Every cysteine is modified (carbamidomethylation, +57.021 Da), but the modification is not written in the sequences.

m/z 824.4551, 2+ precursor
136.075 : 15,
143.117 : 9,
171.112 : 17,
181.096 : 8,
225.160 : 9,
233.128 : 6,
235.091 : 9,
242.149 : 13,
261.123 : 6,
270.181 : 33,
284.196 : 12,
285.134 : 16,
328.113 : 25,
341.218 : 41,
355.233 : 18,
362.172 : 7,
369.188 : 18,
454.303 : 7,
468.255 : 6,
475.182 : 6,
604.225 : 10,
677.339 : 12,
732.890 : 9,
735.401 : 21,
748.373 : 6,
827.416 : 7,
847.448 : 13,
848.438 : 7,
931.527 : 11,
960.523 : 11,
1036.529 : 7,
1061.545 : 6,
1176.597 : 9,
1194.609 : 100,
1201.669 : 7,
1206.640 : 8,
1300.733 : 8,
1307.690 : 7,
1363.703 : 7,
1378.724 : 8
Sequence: VAVAIPNRPPDAVLTD
Match confidence: firm
Chemical formula: C73H122N20O23 | Precursor error: -2.1 ppm | Cleavages seen: 8 of 15 | Source protein: Peroxisomal multifunctional enzyme type 2 (HSD17B4, P51659) | Observed mass: 1646.896 Da
Ion assignments: 1194.61: y11 | 341.22: b4 | 270.18: b3 | 355.23: int(AVAI) | 171.11: b2 | 242.15: int(AVA) | 677.34: int(PNRPPD) | 284.20: int(VAI) | 235.09: y2 | 143.12: a2 | 1176.60: y11-H2O | 1378.72: y13 | 1300.73: b13 | 454.30: b5 | 1307.69: y12 | 1201.67: b12 | 827.42: y8

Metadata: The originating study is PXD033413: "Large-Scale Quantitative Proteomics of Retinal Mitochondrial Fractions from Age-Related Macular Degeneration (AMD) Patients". Derived from Homo sapiens. Experimental condition: material: retinal pigment epithelium, organelle-enriched fraction; clinical group: no AMD (Minnesota Grading System stage 1). enzyme=trypsin. Recorded on Orbitrap Fusion Lumos.